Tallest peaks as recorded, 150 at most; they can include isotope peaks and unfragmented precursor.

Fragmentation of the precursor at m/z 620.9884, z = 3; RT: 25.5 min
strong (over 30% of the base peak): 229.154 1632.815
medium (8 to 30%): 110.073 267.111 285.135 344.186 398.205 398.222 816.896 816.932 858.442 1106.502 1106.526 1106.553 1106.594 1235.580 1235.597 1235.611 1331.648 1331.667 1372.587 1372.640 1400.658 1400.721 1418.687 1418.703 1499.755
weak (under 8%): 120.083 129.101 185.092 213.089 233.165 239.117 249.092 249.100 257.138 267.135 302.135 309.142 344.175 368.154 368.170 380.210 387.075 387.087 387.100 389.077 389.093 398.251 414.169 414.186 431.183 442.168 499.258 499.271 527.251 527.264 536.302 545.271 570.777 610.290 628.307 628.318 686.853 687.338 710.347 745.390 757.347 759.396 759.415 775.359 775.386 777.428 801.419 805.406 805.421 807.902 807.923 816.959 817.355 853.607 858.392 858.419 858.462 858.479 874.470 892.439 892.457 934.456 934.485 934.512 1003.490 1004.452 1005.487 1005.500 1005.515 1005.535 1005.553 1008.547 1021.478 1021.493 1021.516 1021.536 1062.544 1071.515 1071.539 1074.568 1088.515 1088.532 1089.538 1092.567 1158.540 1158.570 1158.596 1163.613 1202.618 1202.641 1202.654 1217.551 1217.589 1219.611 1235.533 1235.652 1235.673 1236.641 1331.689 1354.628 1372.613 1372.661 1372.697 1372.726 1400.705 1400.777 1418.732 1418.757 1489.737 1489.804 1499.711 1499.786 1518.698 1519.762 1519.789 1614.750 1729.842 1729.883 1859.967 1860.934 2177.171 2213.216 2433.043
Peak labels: imm H (110.07); imm F (120.08); y2+ (229.15); a2+ (233.17); int(FH-CO) (257.14); int(FH) (285.14); int(SVD) (302.14); y3+ (344.19); int(HET) (368.15); b3-H2O+ (380.21); b3+ (398.22); b4+ (527.26); b9++ (545.27); b5-H2O+ (610.29); b5+ (628.31); b13++ (759.40); b6+ (775.39); b14-H2O++ (807.90); b14++ (816.90); b9-H2O+ (1071.54); b9+ (1089.54); b10+ (1202.62); b11+ (1331.67); b12-H2O+ (1400.72); b12+ (1418.70); b13-H2O+ (1499.76); b14+ (1632.82); b15+ (1729.84); parent+ (1860.93)
Potential peptides:
1) IFHETFGRTLESVDPL (firm)
Calculated monoisotopic mass: 1859.9418 Da
Share of listed intensity explained: 41%
Backbone bonds with an ion: 11 of 15
Protein: Dynamin-1-like protein (DNM1L, O00429)
Taxon: Homo sapiens
Stretches of unproven order: I1-H3, G7-T9

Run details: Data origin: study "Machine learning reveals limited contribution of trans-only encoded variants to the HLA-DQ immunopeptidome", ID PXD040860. Taxonomy: Homo sapiens. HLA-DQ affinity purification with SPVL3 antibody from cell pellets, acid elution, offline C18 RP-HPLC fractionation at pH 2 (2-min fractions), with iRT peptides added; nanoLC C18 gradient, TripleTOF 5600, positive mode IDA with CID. Recorded for this sample: run type: fraction series; strain: IHW09090; material: HLA-homozygous B lymphoblastoid cells; medium: RPMI with 15% fetal bovine serum and sodium pyruvate; extract: HLA-DQ-bound peptides (SPVL3 antibody affinity eluate); fraction: RP-HPLC fraction 24. Which protease was used? None; the peptides were measured undigested. These spectra were measured on TripleTOF 5600.